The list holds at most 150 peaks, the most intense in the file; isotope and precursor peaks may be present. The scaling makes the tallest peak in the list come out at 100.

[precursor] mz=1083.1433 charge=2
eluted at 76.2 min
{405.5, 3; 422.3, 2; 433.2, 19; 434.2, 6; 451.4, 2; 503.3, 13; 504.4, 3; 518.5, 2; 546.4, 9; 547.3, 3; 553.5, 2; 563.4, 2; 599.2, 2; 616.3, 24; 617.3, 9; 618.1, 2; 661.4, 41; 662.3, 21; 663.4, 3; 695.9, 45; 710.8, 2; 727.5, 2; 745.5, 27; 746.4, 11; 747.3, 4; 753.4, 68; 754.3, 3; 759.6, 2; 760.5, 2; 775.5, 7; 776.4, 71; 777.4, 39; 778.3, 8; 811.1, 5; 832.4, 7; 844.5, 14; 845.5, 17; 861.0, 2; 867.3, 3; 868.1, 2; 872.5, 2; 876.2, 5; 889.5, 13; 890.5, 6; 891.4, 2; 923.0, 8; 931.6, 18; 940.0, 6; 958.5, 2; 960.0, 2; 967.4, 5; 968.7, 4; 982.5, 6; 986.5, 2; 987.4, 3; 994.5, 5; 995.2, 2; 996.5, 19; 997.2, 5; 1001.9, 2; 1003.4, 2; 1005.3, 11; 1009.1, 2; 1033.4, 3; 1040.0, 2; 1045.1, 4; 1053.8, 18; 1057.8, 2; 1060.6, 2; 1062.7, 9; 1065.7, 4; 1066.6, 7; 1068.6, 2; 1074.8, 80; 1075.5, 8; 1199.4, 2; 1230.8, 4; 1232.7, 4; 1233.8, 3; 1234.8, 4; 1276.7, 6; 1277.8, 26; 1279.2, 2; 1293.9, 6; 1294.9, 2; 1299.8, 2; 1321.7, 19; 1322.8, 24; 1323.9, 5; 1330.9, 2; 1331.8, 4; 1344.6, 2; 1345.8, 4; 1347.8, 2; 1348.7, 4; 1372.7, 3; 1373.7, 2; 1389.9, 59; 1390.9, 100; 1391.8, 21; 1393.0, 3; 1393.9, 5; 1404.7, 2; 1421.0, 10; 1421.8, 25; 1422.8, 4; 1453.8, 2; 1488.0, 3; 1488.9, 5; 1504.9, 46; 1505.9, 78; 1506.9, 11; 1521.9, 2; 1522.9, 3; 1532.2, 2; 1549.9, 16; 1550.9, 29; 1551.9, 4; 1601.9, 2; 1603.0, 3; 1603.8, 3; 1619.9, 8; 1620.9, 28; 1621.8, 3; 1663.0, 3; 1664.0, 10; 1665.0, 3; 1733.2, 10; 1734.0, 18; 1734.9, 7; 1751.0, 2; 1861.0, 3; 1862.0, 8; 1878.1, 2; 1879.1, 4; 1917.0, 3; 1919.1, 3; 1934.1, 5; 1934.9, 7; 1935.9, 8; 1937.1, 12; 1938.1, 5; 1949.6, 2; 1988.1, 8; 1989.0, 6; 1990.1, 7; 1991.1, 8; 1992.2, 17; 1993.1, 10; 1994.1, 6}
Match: (tmtpro)-QLDDLK(tmtpro)VELSQLR
Conf.: 0.99
Could also be: none
Modifications: a TMTpro tag on the N-terminus and a TMTpro tag on K6
Molecular formula: C83[13C]14H167N21[15N]4O29
Calculated monoisotopic mass: 2164.2713 Da
Backbone bonds with an ion: 10 of 12
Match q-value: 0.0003
Stretches of unproven order: S10-Q11, L12-R13
Peak annotations: 503.3 [y4+], 616.3 [y5+], 745.5 [y6+], 844.5 [y7+], 1276.7 [y8+], 1389.9 [y9+], 695.9 [y9++], 1504.9 [y10+], 753.4 [y10++], 1619.9 [y11+], 433.2 [b1+], 546.4 [b2+], 661.4 [b3+], 776.4 [b4+], 889.5 [b5+], 1321.7 [b6+], 1421.0 [b7+], 1549.9 [b8+], 1663.0 [b9+], 1878.1 [b11+], 727.5 [y6-H2O+], 1601.9 [y11-H2O+], 1603.0 [y11-NH3+], 872.5 [b5-NH3+], 1861.0 [b11-NH3+], 1521.9 [a8+], 434.2 [b1+ 13C], 504.4 [y4+ 13C], 547.3 [b2+ 13C], 617.3 [y5+ 13C], 662.3 [b3+ 13C], 746.4 [y6+ 13C], 777.4 [b4+ 13C], 890.5 [b5+ 13C], 1603.8 [y11-NH3+ 13C]

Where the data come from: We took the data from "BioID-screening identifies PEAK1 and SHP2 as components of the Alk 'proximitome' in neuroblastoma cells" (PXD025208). Sample species: Homo sapiens. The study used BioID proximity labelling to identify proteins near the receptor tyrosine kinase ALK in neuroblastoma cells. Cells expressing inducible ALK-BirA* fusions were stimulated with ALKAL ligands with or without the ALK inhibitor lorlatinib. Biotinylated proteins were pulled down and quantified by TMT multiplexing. Sample details: strain: neuroblastoma cell line expressing inducible ALK-BirA*; material: cells; extract: streptavidin pull-down of biotinylated proteins. Protein cleavage by trypsin. Acquisition: CID on Orbitrap Fusion Lumos. Low-resolution MS/MS; allow 0.5 m/z on fragment masses.